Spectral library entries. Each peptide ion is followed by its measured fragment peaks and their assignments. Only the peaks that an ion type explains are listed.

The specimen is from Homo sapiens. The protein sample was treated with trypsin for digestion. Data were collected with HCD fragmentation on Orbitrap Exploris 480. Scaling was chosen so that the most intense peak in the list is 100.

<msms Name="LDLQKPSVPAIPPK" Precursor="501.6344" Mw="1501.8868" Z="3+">
<x>129.102 147.112 201.123 229.119 244.164 282.181 311.698 341.219 379.232 454.303 525.334 565.330 622.392 695.412 782.436 881.508 905.530 1049.606</x>
<y>30 17 39 22 18 6 43 100 9 7 7 6 37 8 9 11 22 10</y>
<assignment>"y1-H2O" "y1" "a2" "b2" "y2" "int. PAI" "y6++" "y3" "int. PAIP" "y4" "y5" "int. PSVPAI" "y6" "b6" "b7" "b8" "y9" "b10"</assignment>
</msms>
Estimated confidence: 99%

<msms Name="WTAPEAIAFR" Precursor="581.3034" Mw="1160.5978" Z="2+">
<x>120.080 159.092 227.102 270.123 288.134 341.161 393.224 402.224 577.344 706.387 803.437 856.465 857.452 874.471 975.525</x>
<y>63 34 18 35 19 21 14 34 22 12 100 19 17 73 38</y>
<assignment>"imm(F)" "imm(W)" "int. PE" "b2-H2O" "b2" "b3-H2O" "y3" "y7++" "y5" "y6" "y7" "y8-H2O" "y8-NH3" "y8" "y9"</assignment>
</msms>
Estimated confidence: 99%